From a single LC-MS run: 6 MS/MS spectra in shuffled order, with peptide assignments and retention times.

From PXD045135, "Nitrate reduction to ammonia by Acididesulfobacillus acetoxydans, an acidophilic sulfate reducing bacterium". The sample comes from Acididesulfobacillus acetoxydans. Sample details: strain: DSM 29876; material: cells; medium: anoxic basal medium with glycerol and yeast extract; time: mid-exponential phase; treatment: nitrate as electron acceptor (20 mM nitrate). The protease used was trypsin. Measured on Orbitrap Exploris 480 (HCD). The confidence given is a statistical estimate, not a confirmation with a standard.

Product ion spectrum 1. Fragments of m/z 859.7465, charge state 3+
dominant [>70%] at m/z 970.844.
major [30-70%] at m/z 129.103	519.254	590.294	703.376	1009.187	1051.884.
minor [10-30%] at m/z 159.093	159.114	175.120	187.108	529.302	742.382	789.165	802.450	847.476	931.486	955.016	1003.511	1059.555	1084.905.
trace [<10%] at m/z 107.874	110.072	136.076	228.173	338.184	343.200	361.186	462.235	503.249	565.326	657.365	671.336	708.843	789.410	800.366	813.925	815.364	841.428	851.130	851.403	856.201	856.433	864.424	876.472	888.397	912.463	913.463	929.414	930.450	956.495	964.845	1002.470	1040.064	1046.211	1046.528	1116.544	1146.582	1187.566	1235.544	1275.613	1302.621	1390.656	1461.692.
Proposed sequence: AKESSPAASTWADESQEVLAGTGER
Chance of being right: 99%
Assignments:
- 703.376: y(7)
- 590.294: y(6)
- 519.254: y(5)
- 802.450: y(8)
- 931.486: y(9)
- 742.382: b(8)
- 159.093: imm(W)
- 175.120: y(1)
- 1059.555: y(10)
- 1146.582: y(11)
- 888.397: b(17)^2
- 671.336: b(7)
- 462.235: y(4)
- 1390.656: y(13)
- 361.186: y(3)
- 930.450: b(10)
- 343.200: LAGT internal
- 913.463: y(9)-H2O
- 912.463: b(10)-H2O
- 1116.544: b(11)
- 1302.621: b(13)
- 503.249: b(5)
- 1275.613: y(12)
- 815.364: b(16)-NH3^2
- 1461.692: y(14)
- 929.414: b(18)-NH3^2
- 1187.566: b(12)
RT: 26.4 min

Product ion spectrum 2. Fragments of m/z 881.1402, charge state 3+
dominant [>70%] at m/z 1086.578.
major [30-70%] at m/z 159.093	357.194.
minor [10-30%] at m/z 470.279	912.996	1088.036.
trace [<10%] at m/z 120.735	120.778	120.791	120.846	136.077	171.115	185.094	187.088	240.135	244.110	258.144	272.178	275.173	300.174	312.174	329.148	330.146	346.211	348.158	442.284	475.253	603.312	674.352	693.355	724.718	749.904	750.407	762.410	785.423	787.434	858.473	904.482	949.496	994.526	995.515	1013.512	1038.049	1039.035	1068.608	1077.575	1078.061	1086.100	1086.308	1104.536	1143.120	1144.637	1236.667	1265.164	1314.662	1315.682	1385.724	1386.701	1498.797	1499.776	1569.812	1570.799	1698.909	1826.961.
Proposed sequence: LGWLPSYPQFNRNPLALAQEAQK
Chance of being right: 99%
Assignments:
- 1086.578: y(19)^2
- 357.194: b(3)
- 159.093: imm(W)
- 912.996: y(16)^2
- 470.279: b(4)
- 442.284: a(4)
- 1078.061: y(19)-NH3^2
- 674.352: y(6)
- 1143.120: y(20)^2
- 244.110: GW internal
- 1038.049: y(18)^2
- 858.473: y(8)
- 787.434: y(7)
- 272.178: WL-CO internal
- 994.526: y(17)^2
- 346.211: y(3)
- 1068.608: y(10)
- 475.253: y(4)
- 1077.575: y(19)-H2O^2
- 603.312: y(5)
- 330.146: PSY-H2O internal
- 762.410: y(20)^3
- 275.173: y(2)
- 348.158: PSY internal
- 258.144: y(2)-NH3
- 904.482: y(16)-NH3^2
- 136.077: imm(Y)
- 185.094: PS internal
- 329.148: AQE internal
- 171.115: b(2)
- 300.174: WL internal
RT: 37.2 min

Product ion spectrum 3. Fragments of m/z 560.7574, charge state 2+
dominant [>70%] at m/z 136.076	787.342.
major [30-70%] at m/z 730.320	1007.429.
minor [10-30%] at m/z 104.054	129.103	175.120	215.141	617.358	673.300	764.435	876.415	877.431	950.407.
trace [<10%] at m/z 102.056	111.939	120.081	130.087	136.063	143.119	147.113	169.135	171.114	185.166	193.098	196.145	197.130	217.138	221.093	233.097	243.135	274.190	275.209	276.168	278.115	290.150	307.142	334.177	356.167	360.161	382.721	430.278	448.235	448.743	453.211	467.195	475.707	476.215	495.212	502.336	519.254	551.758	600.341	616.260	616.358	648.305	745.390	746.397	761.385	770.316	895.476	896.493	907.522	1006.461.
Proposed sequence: LGYGGGYYDR
Chance of being right: 99%
Assignments:
- 787.342: y(7)
- 136.076: imm(Y)
- 1007.429: y(9)
- 730.320: y(6)
- 950.407: y(8)
- 175.120: y(1)
- 673.300: y(5)
- 171.114: b(2)
- 193.098: GY-CO internal
- 221.093: GY internal
- 453.211: y(3)
- 143.119: a(2)
- 551.758: precursor-H2O^2
- 475.707: y(8)^2
- 278.115: GYG internal
- 467.195: y(8)-NH3^2
- 495.212: y(9)-H2O^2
- 290.150: y(2)
- 770.316: y(7)-NH3
- 334.177: b(3)
Further peaks fit a co-eluting peptide: IMDIEAGDTR, 2+, precursor 560.77. Ions: y(2) 276.168, b(3) 360.161, y(5) 519.254, y(7) 761.385, y(8) 876.415
RT: 16.8 min

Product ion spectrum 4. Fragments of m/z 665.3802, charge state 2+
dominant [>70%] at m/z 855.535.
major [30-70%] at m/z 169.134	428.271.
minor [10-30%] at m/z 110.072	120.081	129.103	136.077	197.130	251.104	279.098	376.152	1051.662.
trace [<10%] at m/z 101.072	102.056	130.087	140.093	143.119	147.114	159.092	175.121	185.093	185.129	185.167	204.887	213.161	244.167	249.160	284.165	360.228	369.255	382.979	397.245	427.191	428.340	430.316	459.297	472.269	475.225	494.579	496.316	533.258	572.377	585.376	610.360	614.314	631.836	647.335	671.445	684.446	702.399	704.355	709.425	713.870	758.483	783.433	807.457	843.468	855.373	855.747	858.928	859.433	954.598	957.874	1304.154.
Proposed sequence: DYPVPSVIVNVK
Chance of being right: 99%
Assignments:
- 855.535: y(8)
- 428.271: y(8)^2
- 169.134: PV-CO internal
- 251.104: a(2)
- 197.130: PV internal
- 376.152: b(3)
- 1051.662: y(10)
- 129.103: y(1)-H2O
- 279.098: b(2)
- 136.077: imm(Y)
- 185.167: VI-CO internal
- 147.114: y(1)
- 758.483: y(7)
- 397.245: PSVI internal
- 954.598: y(9)
- 572.377: y(5)
- 360.228: y(3)
- 459.297: y(4)
- 671.445: y(6)
- 496.316: PSVIV internal
- 185.093: PS internal
- 475.225: b(4)
- 213.161: VI internal
- 610.360: PSVIVN internal
- 130.087: y(1)-NH3
RT: 29.1 min

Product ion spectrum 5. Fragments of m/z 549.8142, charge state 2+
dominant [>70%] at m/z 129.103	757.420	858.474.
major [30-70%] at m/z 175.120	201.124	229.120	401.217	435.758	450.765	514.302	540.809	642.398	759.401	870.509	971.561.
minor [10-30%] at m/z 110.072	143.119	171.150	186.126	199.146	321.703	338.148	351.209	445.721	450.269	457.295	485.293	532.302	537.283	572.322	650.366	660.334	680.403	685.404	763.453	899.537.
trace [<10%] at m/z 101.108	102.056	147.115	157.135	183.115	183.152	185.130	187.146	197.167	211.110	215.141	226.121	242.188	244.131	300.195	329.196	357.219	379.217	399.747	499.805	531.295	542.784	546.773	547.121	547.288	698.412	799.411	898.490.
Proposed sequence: EVLDKLPER
Chance of being right: 99%
Assignments:
- 757.420: y(6)
- 401.217: y(3)
- 201.124: a(2)
- 870.509: y(7)
- 540.809: precursor-H2O^2
- 175.120: y(1)
- 642.398: y(5)
- 514.302: y(4)
- 229.120: b(2)
- 435.758: y(7)^2
- 485.293: y(8)^2
- 680.403: b(6)-H2O
- 321.703: y(5)^2
- 244.131: DK internal
- 698.412: b(6)
- 101.108: imm(K)
- 102.056: a(1)
- 211.110: b(2)-H2O
- 379.217: y(6)^2
Further peaks fit a co-eluting peptide: KIVVEENIR, 2+, precursor 550.33. Ions: b(2) 242.188, y(4) 531.295, y(5) 660.334, y(6) 759.401, y(7) 858.474, y(8) 971.561
RT: 13.6 min

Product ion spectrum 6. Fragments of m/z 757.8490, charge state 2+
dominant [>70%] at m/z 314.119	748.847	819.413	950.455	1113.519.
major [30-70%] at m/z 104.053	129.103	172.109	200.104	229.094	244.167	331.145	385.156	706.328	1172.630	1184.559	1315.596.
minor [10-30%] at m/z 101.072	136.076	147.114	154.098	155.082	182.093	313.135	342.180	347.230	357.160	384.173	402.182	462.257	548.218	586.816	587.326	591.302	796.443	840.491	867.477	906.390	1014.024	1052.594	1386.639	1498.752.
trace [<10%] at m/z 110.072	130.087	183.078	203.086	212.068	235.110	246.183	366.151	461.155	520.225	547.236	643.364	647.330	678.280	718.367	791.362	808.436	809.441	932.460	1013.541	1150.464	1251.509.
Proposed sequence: QAMAYMLDEDTVK
Chance of being right: 99%
Assignments:
- 950.455: y(8)
- 1113.519: y(9)
- 748.847: precursor-H2O^2
- 314.119: b(3)-NH3
- 819.413: y(7)
- 1184.559: y(10)
- 1315.596: y(11)
- 200.104: b(2)
- 385.156: b(4)-NH3
- 706.328: y(6)
- 172.109: a(2)
- 129.103: y(1)-H2O
- 331.145: b(3)
- 104.053: imm(M)
- 591.302: y(5)
- 182.093: b(2)-H2O
- 147.114: y(1)
- 548.218: b(5)-NH3
- 384.173: b(4)-H2O
- 136.076: imm(Y)
- 462.257: y(4)
- 347.230: y(3)
- 402.182: b(4)
- 313.135: b(3)-H2O
- 101.072: a(1)
- 906.390: b(8)-H2O
- 1386.639: y(12)
- 130.087: y(1)-NH3
- 1150.464: b(10)-H2O
- 366.151: MAY internal
- 1251.509: b(11)-H2O
- 547.236: b(5)-H2O
- 678.280: b(6)-H2O
- 791.362: b(7)-H2O
- 235.110: AY internal
- 246.183: y(2)
- 461.155: DEDT internal
- 203.086: AM internal
- 183.078: b(2)-NH3
RT: 25.6 min